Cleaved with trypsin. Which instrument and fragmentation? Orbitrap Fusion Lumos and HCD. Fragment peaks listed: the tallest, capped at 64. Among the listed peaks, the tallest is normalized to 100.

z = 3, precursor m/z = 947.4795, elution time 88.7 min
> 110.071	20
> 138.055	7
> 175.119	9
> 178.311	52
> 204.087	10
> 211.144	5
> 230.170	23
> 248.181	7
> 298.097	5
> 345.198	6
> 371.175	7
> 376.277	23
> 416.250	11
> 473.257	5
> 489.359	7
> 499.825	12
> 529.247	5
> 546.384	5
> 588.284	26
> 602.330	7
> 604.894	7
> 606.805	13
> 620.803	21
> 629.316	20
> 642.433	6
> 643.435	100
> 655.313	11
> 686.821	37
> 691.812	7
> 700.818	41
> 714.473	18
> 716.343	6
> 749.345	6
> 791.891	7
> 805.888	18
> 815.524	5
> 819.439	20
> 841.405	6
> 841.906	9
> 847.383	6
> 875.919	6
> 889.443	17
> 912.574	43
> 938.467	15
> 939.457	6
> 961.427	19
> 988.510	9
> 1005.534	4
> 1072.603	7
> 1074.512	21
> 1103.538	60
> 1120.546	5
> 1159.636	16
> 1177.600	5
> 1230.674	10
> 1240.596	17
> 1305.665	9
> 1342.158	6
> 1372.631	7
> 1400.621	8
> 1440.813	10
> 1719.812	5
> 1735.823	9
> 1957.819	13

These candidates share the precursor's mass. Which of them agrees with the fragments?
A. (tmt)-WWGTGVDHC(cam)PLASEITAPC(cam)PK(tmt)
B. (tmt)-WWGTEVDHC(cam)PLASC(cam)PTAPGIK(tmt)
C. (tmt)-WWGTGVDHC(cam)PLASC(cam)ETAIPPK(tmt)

Candidate B. Match counts for b and y ions: 3 for A, 23 for B and 3 for C.

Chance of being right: 0.99
Ions assigned: [(376.28, "y1"), (489.36, "y2"), (546.38, "y3"), (643.44, "y4"), (714.47, "y5"), (815.52, "y6"), (912.57, "y7"), (1072.60, "y8"), (1159.64, "y9"), (1230.67, "y10"), (1440.81, "y12"), (416.25, "b1"), (602.33, "b2"), (889.44, "b5"), (988.51, "b6"), (1103.54, "b7"), (1240.60, "b8"), (620.80, "b8^2+"), (1400.62, "b9"), (700.82, "b9^2+"), (749.35, "b10^2+"), (805.89, "b11^2+"), (841.41, "b12^2+"), (691.81, "b9-18^2+"), (875.92, "b13-18^2+"), (1372.63, "a9"), (211.14, "int. PL"), (298.10, "int. HC(cam)"), (371.18, "int. C(cam)PL"), (529.25, "int. PLASC(cam)"), (110.07, "H immonium"), (230.17, "intact tag"), (841.91, "b12^2+ M+1")]